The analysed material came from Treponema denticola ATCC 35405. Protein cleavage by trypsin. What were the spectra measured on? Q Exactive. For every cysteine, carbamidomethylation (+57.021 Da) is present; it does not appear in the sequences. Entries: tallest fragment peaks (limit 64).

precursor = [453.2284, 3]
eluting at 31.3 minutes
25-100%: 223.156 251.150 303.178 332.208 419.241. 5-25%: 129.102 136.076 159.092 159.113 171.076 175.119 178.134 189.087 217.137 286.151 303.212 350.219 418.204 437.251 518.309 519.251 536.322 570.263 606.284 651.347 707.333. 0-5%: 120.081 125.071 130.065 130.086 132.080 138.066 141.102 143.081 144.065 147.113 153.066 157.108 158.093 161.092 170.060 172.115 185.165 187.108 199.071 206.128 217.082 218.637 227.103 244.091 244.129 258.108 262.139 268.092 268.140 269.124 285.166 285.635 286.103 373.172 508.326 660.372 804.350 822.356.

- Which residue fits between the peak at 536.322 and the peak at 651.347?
  Taking the difference yields 115.025, in agreement with aspartate (D), residue mass 115.027.

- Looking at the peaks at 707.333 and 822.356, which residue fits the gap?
  Spacing 115.023 -> aspartate (D), residue mass 115.027.

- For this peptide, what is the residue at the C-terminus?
  Arginine, symbol R.

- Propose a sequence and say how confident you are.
  HLVSVDTSTDQR
Posterior probability: 0.99

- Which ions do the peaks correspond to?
  y1-H2O at 157.108 | y1-NH3 at 158.093 | int. VS-CO at 159.113 | int. TS-CO at 161.092 | int. TS-H2O at 171.076 | y1 at 175.119 | int. VS at 187.108 | int. TS at 189.087 | int. DT-H2O at 199.071 | int. DT at 217.082 | a2 at 223.156 | int. DQ at 244.091 | b2 at 251.150 | y2-H2O at 285.166 | y2-NH3 at 286.151 | y2 at 303.178 | b3-H2O at 332.208 | b3 at 350.219 | y3 at 418.204 | b4-H2O at 419.241 | b4 at 437.251 | a5 at 508.326 | b5-H2O at 518.309 | y4 at 519.251 | b5 at 536.322 | y5 at 606.284 | b6 at 651.347 | y6 at 707.333 | y7-H2O at 804.350 | y7 at 822.356

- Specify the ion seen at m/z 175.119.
  Peak m/z 175.119 -> y1: the last residue (R), charge 1+.

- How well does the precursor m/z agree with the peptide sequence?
  The error is 0.0 ppm, given a calculated m/z of 453.2284.

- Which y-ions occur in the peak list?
  y1, y2, y3, y4, y5, y6 and y7.

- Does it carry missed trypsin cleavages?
  None were missed.